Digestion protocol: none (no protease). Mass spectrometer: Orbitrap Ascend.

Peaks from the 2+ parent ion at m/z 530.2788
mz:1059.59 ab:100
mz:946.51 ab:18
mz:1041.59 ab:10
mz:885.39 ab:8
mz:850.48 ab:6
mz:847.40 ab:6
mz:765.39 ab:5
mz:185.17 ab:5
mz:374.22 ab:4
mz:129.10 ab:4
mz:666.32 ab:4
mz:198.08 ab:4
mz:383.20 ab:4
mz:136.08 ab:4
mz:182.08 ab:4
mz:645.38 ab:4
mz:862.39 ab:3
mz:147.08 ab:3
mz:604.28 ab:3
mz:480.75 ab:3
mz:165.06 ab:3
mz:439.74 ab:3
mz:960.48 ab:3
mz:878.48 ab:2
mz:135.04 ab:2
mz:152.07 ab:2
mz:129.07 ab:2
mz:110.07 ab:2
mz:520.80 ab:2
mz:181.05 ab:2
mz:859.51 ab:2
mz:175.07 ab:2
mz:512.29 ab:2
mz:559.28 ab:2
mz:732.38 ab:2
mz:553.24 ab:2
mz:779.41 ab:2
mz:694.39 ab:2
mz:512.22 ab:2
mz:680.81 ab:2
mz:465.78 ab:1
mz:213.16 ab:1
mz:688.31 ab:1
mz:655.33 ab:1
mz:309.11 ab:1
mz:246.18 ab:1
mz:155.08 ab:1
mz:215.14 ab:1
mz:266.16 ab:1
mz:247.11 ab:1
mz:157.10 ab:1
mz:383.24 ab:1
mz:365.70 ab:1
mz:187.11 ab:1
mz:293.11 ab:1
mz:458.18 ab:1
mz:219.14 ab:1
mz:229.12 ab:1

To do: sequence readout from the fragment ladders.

Precursor m/z 530.2788 at 2+ works out to 1058.543 Da neutral mass.

y series read C-terminus first; origin at water plus a proton (19.018):
y1 182.08: +163.06 = Y
y? 604.28: +422.20 = a gap (residues unknown)
y? 732.38: +128.10 = K
y? 847.40: +115.02 = D
y? 960.48: +113.08 = L/I
Last y ion to whole peptide (MH+): 99.07 = V

b ladder as read from the N-terminus, with a proton (1.007) as the base:
b2 213.16: +212.15 = a gap that fits L/I + V (order open)
b? 765.39: +552.23 = a gap (residues unknown)
b? 878.48: +113.09 = L/I
MH+ - H2O - last b ion: 163.06 = Y

Joining the ladders at b 765.39 and y 604.28: 309.11 = a gap (residues unknown)

Sequence with mass gaps: VLDK[gap 309.11]LY. Leu and Ile weigh the same, so both are written L.

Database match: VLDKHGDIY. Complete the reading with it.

Gap 309.11 -> HGD (309.107)
Its calculated mass is 1058.540 Da, and the precursor gives 1058.543.

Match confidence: confident, 99%
Peak assignments:
imm(H)	110.07
imm(Y)	136.08
y1+	182.08
a2+	185.17
b2+	213.16
b7++	383.20
b8++	439.74
y8++	480.75
y5+	604.28
y6+	732.38
b7+	765.39
y7+	847.40
a8+	850.48
b8+	878.48
y8+	960.48